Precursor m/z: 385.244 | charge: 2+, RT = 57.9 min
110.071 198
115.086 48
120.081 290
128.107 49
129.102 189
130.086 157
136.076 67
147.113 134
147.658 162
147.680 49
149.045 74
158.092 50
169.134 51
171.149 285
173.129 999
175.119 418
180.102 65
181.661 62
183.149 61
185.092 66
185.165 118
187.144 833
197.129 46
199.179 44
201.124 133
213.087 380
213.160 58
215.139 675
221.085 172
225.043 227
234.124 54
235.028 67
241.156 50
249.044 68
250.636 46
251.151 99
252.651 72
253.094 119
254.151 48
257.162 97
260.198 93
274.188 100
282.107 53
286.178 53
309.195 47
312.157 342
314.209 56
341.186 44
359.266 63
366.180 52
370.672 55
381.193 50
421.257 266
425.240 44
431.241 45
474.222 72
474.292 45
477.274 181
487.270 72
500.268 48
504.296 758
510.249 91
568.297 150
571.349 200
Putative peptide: VVPDVLK, probability 90%
Modified residues: none | Molecular formula: C36H64N8O10 | Calculated monoisotopic mass: 768.4745 Da | Backbone bonds with an ion: 5 of 6 | Protein: cysteine-S-conjugate beta-lyase (Rv0075, O53620) | Location: 91-97 | Measured neutral mass: 768.473 Da | Residues the ladder does not order: none
Assigned peaks: 147.113 (y1 +K); 260.198 (y2 +L); 359.266 (y3 +V); 474.292 (y4 +D); 571.349 (y5 +P); 286.178 (y5^2); 129.102 (y1-18); 130.086 (y1-17); 171.149 (a2)

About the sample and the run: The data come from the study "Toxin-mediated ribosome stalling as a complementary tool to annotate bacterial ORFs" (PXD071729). Sample organism: Mycobacterium tuberculosis H37Rv. Protein digestion was performed with trypsin. The instrument in this experiment was Orbitrap Eclipse.